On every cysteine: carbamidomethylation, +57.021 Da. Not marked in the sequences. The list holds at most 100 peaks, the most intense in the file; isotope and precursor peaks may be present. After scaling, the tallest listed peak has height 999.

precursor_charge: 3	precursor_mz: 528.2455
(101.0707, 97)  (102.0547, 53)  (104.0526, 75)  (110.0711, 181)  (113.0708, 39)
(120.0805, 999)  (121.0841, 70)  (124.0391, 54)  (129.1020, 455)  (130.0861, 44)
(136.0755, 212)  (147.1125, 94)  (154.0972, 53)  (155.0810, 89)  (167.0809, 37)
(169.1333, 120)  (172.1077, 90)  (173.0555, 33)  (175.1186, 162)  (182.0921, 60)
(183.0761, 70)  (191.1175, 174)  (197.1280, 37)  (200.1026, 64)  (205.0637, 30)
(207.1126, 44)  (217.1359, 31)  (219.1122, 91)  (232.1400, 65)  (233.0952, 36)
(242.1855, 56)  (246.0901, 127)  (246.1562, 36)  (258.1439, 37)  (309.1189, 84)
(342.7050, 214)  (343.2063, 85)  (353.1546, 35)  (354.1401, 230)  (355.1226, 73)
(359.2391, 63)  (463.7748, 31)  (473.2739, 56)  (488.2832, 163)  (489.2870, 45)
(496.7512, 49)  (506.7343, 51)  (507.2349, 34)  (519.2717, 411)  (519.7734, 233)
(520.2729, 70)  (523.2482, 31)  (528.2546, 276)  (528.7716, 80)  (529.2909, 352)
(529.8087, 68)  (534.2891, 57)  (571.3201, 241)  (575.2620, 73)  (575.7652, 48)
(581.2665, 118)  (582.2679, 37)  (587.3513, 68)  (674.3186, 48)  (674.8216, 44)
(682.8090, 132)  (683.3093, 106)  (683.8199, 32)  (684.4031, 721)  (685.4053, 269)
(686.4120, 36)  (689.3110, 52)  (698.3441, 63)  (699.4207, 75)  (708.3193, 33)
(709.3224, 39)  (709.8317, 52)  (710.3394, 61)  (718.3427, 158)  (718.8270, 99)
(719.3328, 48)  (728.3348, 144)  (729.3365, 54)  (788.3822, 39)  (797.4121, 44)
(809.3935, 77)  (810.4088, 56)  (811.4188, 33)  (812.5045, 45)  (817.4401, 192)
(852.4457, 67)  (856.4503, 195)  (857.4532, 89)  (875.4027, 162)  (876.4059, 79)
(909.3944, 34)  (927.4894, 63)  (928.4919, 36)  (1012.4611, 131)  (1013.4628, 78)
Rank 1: FASQHHFFGYEGR 0.99
Mods: none
Theoretical neutral mass: 1581.7113 Da
Source protein: Pyrophosphate--fructose 6-phosphate 1-phosphotransferase (pfp, A0AB37MFW5)
Location: 412-424
Observed mass: 1581.715 Da
Peak identities:
imm. F 120.0805
imm. Y 136.0755
imm. H 110.0711
a2 191.1175
y1 175.1186
y7 875.4027
y6 728.3348
y11++ 682.8090
y8 1012.4611
y5 581.2665
y11++ isotope 683.3093
imm. Q 101.0707
b2 219.1122
y7 isotope 876.4059
y8 isotope 1013.4628
y9++ 575.2620
imm. F isotope 121.0841
y2 232.1400
y6 isotope 729.3365
imm. E 102.0547
y8++ 506.7343
y9++ isotope 575.7652
y12-H2O++ 709.3224
y5 isotope 582.2679
internal SQH 353.1546
y8++ isotope 507.2349
b6 708.3193

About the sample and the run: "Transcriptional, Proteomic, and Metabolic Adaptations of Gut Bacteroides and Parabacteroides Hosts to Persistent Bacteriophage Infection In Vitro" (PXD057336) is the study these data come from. Pellets and lyophilized supernatants were lysed in SDS/TEAB, reduced with DTT, alkylated with IAA and trypsin-digested on S-Trap columns. 1D nanoLC-MS/MS ran on a 75 cm C18 column with a 140 min gradient on an Orbitrap Exploris 480, top-15 DDA. Proteins were digested with trypsin. The spectra come from Orbitrap Exploris 480, and fragmentation was by HCD.